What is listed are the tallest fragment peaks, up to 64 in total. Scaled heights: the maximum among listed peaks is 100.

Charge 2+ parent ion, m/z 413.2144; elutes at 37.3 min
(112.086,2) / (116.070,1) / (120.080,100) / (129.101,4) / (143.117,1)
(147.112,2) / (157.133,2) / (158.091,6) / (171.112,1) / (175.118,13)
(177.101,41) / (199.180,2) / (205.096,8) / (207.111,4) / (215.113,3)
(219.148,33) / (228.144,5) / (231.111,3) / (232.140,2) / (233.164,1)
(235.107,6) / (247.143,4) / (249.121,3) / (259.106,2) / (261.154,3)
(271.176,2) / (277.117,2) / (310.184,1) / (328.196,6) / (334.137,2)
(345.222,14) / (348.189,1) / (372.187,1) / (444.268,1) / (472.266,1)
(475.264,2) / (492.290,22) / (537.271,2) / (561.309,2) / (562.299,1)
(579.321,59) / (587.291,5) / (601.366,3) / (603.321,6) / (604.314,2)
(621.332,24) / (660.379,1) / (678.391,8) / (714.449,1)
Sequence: GFEFGLR
Confidence: fairly confident, 95%
Also possible: none
Modified residues: none | Chemical formula: C39H56N10O10 | Calculated mass: 824.4181 Da | Bond coverage: 4 of 6
Marked peaks: 175.118 is y1, 345.222 is y3, 492.290 is y4, 621.332 is y5, 205.096 is b2, 334.137 is b3, 158.091 is y1-NH3, 271.176 is y2-NH3, 328.196 is y3-NH3, 475.264 is y4-NH3, 603.321 is y5-H2O, 177.101 is a2, 143.117 is internal-GL-CO, 171.112 is internal-GL, 249.121 is internal-FE-CO, 259.106 is internal-FE-H2O, 277.117 is internal-FE, 112.086 is imm R-NH3, 120.080 is imm F

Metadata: Protein cleavage by trypsin. Fragmentation: HCD; instrument: Orbitrap Exploris 480.